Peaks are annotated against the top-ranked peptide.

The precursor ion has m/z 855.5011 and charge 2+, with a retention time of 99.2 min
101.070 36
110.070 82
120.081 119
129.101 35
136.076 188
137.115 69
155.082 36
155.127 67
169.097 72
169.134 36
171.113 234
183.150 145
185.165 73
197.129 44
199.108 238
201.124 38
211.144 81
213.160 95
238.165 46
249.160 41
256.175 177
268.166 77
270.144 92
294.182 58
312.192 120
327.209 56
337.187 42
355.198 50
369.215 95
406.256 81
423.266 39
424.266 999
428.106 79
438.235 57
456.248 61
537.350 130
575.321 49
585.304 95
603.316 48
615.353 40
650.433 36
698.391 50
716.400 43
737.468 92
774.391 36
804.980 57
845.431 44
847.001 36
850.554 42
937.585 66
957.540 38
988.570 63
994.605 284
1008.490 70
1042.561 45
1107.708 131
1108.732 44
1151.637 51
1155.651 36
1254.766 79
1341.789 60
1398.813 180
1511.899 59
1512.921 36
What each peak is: 155.127 = y1, 256.175 = y2, 327.209 = y3, 424.266 = y4, 537.350 = y5, 650.433 = y6, 737.468 = y7, 850.554 = y8, 937.585 = y9, 994.605 = y10, 1254.766 = y12, 1341.789 = y13, 1398.813 = y14, 1511.899 = y15, 804.980 = y16^2+, 199.108 = b2, 312.192 = b3, 369.215 = b4, 456.248 = b5, 603.316 = b6, 716.400 = b7, 137.115 = y1-18, 238.165 = y2-18, 406.256 = y4-18, 294.182 = b3-18, 438.235 = b5-18, 585.304 = b6-18, 698.391 = b7-18, 1042.561 = b11-18, 1155.651 = b12-18, 171.113 = a2, 575.321 = a6, 169.097 = int PA, 183.150 = int PI-28, 201.124 = int SL, 211.144 = int PI, 268.166 = int PIG, 270.144 = int PAT, 355.198 = int PIGS, 615.353 = int PIGSFL, 120.081 = immonium F
Interpretation: TPIGSFLGSLSLLPATK[Label:13C(6)15N(2)], very high, 99%
PTMs: a heavy SILAC label on K17 | Chemical formula: C73[13C]6H132N16[15N]2O23 | Precursor mass error: +1.3 ppm | Share of listed intensity explained: 77% | Backbone bonds with an ion: 16 of 16 | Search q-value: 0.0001 | Protein match: Acetyl-CoA acetyltransferase, mitochondrial (ACAT1, P24752) | Taxon: Homo sapiens

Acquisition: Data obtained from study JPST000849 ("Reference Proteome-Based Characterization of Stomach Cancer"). Organism(s): Homo sapiens. Recorded for this sample: strain: SNU-1; material: cells; health: stomach cancer; fraction: fraction 7. Digestion protease: trypsin. Peptides were fragmented with HCD and the spectra were recorded on Q Exactive.